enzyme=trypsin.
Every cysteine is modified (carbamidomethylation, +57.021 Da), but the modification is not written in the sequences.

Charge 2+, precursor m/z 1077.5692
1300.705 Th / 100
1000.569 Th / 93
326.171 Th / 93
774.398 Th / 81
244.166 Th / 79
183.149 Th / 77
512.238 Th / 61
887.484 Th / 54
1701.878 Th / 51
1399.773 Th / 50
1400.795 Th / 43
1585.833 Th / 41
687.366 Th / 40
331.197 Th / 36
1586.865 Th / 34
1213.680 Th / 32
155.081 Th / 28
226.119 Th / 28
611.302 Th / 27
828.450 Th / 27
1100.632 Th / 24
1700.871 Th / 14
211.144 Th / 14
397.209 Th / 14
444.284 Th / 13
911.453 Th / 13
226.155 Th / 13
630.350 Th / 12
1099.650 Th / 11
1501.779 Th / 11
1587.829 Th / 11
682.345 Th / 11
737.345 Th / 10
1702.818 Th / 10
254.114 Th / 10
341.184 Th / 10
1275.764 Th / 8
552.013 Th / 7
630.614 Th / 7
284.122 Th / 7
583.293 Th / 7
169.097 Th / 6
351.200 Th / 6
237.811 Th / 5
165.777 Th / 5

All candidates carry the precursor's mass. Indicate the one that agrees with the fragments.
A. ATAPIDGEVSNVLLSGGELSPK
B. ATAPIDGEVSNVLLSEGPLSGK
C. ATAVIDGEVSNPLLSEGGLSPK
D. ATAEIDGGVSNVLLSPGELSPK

Option A. Number of matched b and y ions: 15 for A, 11 for B, 7 for C and 4 for D.

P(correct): 99%
Annotated peaks: 244.166: y2, 331.197: y3, 444.284: y4, 630.350: y6, 687.366: y7, 774.398: y8, 887.484: y9, 1000.569: y10, 1099.650: y11, 1213.680: y12, 1300.705: y13, 1399.773: y14, 1585.833: y16, 1700.871: y17, 341.184: b4, 226.155: y2-H2O, 155.081: b2-H2O, 226.119: b3-H2O, 737.345: b8-H2O, 169.097: int. AP, 183.149: int. PI-CO, 211.144: int. PI, 326.171: int. PID, 397.209: int. APID, 512.238: int. PIDGE, 611.302: int. PIDGEV